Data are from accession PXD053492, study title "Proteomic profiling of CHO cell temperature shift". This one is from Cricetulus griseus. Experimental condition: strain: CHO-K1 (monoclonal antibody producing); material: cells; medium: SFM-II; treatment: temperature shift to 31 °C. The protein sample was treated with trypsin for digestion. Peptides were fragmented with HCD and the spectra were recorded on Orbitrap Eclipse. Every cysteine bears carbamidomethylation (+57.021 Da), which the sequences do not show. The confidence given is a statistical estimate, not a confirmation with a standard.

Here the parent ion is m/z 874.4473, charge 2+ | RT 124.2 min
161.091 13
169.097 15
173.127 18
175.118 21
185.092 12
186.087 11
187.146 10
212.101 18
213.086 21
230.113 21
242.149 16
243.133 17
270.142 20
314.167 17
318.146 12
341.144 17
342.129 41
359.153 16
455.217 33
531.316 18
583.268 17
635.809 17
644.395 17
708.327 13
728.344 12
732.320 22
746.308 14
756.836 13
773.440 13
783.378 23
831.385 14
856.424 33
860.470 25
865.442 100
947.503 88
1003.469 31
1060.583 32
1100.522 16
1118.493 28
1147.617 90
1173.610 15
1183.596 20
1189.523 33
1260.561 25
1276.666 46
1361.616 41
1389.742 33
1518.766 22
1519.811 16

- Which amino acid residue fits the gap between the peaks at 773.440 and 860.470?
  The gap is 87.030, which matches serine (S), residue mass 87.032.

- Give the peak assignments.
  - b2-H2O, 212.101
- b2-NH3, 213.086
- b2, 230.113
- int EL, 243.133
- b3-H2O, 341.144
- b3-NH3, 342.129
- b3, 359.153
- b4-NH3, 455.217
- y5, 531.316
- b5-H2O, 583.268
- y6, 644.395
- y7, 773.440
- b7-H2O, 783.378
- y8, 860.470
- precursor-H2O²⁺, 865.442
- y9, 947.503
- y10, 1060.583
- y11, 1147.617
- y12, 1276.666
- y13, 1389.742

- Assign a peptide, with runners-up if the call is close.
  QTELESLSSELAEALK 99%

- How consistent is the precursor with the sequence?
  With a calculated m/z of 874.4516, the error comes to -5.0 ppm.